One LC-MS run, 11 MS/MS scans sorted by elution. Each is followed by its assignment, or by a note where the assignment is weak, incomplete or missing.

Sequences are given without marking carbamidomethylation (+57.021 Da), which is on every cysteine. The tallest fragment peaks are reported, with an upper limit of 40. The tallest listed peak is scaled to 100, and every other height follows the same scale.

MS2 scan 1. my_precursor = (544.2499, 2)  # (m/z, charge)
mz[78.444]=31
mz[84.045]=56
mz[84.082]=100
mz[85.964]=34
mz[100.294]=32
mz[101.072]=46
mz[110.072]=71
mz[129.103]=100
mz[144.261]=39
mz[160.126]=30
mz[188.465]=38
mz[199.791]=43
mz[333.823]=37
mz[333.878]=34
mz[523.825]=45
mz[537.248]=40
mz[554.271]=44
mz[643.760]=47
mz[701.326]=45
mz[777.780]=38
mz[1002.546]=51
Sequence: unknown

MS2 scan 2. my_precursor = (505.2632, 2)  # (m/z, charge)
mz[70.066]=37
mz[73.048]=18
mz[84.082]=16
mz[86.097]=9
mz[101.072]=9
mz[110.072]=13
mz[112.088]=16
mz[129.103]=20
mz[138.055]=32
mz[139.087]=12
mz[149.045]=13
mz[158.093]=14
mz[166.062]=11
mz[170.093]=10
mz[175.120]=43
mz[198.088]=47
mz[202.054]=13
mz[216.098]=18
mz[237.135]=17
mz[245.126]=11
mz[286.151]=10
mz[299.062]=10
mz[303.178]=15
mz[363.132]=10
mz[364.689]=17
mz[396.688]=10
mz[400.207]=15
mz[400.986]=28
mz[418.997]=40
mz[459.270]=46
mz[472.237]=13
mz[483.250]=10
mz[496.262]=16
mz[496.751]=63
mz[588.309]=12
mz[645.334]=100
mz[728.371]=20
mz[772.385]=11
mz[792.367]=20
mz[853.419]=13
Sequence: RFTQAGSSR
Confidence: 0.65
Peaks accounted for: 101.072: imm. Q, 112.088: imm. R-NH3, 158.093: y1-NH3, 175.120: y1, 245.126: y2-NH3, 496.262: precursor-H2O++, 496.751: precursor-NH3++, 853.419: y8
Probable second peptide in the scan: GSAM(ox)GEGVQR, charge 2, m/z 504.23; its peaks: 216.098: b3, 303.178: y2, 363.132: b4, 459.270: y4, 588.309: y5, 645.334: y6, 792.367: y7

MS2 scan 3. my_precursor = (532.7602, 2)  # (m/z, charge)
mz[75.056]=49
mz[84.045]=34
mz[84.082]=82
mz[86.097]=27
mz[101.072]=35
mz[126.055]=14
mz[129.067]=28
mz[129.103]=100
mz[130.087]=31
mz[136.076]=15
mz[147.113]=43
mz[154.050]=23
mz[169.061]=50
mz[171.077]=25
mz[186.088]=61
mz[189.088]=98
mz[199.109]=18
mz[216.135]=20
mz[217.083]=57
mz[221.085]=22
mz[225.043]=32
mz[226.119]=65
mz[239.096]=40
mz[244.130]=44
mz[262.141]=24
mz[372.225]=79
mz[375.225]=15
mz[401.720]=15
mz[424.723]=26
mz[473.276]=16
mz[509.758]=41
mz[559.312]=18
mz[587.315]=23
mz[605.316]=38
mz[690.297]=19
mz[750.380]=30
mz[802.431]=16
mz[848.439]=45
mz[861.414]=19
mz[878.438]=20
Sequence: unidentified

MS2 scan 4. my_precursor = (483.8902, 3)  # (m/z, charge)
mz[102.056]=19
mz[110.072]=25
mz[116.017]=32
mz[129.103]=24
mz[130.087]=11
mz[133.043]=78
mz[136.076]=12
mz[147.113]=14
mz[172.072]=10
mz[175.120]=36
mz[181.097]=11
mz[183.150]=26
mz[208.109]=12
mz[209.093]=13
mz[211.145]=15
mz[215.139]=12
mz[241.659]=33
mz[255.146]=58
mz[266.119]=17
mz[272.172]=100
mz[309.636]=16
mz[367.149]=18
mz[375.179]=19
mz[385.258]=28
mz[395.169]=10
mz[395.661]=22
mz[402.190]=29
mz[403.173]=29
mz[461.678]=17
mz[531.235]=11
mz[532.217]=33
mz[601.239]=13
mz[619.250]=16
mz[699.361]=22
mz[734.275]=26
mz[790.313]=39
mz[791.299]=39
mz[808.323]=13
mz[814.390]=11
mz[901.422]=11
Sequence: not identified

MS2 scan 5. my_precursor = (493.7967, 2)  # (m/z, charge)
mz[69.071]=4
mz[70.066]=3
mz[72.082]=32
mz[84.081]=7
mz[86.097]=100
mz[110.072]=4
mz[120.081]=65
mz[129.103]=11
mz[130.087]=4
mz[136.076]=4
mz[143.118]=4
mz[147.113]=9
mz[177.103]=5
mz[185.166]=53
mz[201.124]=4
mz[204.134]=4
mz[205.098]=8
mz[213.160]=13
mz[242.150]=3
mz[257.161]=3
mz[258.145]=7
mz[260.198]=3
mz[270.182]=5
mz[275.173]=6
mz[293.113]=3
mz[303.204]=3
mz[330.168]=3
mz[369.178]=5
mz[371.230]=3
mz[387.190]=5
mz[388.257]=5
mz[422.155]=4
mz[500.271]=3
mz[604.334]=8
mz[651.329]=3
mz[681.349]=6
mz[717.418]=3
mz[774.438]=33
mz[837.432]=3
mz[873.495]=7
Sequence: IVGLSELQK
Confidence: 0.98
PTMs: none | Monoisotopic mass: 985.5808 Da
Peaks accounted for: 72.082: imm. V, 84.081: imm. K-NH3, 86.097: imm. L/I, 129.103: y1-H2O, 130.087: y1-NH3, 147.113: y1, 185.166: a2, 201.124: int. LS, 213.160: b2, 242.150: int. LQ, 257.161: y2-H2O, 258.145: y2-NH3, 270.182: b3, 275.173: y2, 330.168: int. LSE, 371.230: y3-NH3, 387.190: int. GLSE, 388.257: y3, 500.271: y4-NH3, 604.334: y5, 717.418: y6, 774.438: y7

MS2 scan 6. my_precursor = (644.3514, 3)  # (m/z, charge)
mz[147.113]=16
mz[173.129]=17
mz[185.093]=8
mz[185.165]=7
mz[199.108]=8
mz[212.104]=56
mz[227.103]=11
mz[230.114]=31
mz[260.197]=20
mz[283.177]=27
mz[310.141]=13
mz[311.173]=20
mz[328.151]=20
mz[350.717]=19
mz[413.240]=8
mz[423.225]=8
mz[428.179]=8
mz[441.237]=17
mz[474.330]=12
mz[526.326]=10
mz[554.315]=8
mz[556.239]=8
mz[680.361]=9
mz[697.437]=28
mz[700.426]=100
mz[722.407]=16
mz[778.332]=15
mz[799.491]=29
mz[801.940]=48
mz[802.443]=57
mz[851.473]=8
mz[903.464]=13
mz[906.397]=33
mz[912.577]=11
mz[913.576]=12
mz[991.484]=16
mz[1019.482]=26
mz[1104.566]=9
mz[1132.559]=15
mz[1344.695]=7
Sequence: unassigned

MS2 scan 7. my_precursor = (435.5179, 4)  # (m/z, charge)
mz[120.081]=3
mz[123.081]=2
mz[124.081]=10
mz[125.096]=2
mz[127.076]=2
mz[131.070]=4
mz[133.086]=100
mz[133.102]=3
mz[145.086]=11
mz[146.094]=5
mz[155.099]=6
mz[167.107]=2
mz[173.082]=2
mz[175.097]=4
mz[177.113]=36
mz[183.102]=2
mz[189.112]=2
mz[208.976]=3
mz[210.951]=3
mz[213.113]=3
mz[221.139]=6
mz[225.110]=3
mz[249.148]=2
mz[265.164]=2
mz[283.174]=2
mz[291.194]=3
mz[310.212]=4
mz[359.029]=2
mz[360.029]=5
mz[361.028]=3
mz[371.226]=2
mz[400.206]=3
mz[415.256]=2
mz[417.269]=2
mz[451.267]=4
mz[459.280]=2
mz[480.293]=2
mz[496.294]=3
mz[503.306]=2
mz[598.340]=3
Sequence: unknown

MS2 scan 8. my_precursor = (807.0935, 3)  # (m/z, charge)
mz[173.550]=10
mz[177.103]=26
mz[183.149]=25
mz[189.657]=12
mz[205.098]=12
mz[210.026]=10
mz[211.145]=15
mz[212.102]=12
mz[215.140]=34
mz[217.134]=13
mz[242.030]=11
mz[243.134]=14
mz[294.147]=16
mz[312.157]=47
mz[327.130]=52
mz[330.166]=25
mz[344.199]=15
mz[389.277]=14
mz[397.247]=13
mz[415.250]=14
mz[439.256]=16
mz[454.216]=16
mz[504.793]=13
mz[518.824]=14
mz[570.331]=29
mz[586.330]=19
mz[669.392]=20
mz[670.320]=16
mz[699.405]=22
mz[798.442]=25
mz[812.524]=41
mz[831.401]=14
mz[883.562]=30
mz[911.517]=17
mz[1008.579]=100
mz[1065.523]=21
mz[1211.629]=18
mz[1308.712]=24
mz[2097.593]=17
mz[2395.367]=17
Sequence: EISLPNDPFVNGQPLEVFLYK
Confidence: 0.90
PTMs: none | Monoisotopic mass: 2418.2471 Da | Source protein: Protein SIP5 (FUG_LOCUS114781, A0A2H3FMD9)
Peaks accounted for: 215.140: a2, 243.134: b2, 312.157: b3-H2O, 327.130: int. PND, 330.166: b3, 344.199: int. PFV, 439.256: int. PLEV, 504.793: y8++, 570.331: y4, 669.392: y5, 670.320: int. PNDPFV, 699.405: int. PLEVFL, 798.442: y6, 911.517: y7, 1008.579: y8

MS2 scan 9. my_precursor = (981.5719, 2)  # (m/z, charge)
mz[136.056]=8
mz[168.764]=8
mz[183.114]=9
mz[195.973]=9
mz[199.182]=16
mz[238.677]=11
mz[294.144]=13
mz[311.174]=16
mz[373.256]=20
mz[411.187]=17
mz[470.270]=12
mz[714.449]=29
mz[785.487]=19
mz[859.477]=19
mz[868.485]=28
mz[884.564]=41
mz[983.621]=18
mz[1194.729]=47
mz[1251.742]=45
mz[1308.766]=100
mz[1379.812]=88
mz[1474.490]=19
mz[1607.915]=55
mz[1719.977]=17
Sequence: no confident match

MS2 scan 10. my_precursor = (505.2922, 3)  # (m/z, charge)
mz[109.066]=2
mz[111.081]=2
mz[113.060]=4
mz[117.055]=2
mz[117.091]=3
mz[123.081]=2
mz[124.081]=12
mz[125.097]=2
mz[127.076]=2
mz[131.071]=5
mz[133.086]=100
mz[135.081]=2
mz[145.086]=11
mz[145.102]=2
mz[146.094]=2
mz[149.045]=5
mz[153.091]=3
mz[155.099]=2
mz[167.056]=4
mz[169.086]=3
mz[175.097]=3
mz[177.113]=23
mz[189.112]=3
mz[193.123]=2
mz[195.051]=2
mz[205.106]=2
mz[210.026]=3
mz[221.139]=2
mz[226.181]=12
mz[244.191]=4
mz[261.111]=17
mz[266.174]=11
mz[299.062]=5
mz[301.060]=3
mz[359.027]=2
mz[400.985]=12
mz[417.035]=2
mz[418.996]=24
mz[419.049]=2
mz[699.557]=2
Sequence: none found

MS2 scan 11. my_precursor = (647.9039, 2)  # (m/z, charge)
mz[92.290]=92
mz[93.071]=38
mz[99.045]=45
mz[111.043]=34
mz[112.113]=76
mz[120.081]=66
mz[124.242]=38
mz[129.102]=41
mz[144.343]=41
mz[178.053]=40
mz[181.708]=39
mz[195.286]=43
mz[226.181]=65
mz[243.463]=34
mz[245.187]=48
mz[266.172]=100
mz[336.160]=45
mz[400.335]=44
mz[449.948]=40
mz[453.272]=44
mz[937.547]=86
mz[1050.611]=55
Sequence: no reliable match

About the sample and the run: The sample was taken from Fusarium graminearum. The study characterises heat shock-induced stress granule-like structures in the wheat pathogen Fusarium graminearum, using purification followed by RNA-seq and proteomics. Proteins in the stress granule-enriched fraction were compared with whole-cell lysate under heat shock to find putative stress granule components, such as the mRNA export factor FgYra1. Stress granule-enriched fraction separated by SDS-PAGE; bands excised and trypsin digested; EASY-nLC-1000 with PepMap C18, 90 min gradient; Q Exactive, positive mode, data-dependent top-10 HCD. Conditions of this sample: extract: stress granule-enriched fraction. enzyme=trypsin. Instrument | Q Exactive.